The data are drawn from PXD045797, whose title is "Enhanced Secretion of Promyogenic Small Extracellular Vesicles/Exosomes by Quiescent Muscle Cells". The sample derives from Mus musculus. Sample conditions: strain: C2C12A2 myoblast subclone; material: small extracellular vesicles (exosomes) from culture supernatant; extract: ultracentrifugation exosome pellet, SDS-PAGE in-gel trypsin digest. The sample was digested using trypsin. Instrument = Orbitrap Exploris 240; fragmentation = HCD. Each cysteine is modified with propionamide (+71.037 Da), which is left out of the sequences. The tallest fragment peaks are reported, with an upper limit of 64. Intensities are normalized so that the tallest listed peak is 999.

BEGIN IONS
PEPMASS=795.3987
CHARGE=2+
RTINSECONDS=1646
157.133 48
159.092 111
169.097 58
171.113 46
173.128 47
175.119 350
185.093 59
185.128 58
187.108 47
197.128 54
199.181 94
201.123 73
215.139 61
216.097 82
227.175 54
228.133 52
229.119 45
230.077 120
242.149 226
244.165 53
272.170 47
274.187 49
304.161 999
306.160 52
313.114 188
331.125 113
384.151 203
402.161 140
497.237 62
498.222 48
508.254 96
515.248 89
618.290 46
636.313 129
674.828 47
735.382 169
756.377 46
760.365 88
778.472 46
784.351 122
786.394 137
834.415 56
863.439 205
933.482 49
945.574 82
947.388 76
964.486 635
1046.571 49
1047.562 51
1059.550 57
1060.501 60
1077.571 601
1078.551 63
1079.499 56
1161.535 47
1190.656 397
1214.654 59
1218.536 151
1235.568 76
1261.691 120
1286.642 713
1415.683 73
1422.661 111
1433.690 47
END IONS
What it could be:
1. AGLLGTLEEMRDER: fairly high
Mass error: -3.2 ppm
Matched intensity: 36%
Backbone bonds with an ion: 4 of 13
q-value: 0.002
Taxon: Mus musculus
Order taken from the database: A1-L3, G5-D12
Identified fragments:
- 175.12: y1
- 242.15: b3
- 304.16: y2
- 402.16: y3-NH3
- 618.29: y10(2+)
- 674.83: y11(2+)
- 786.39: precursor-H2O(2+)
- 947.39: y7-NH3
- 1218.54: y10-NH3
- 1235.57: y10
- 1286.64: b12
- 1415.68: b13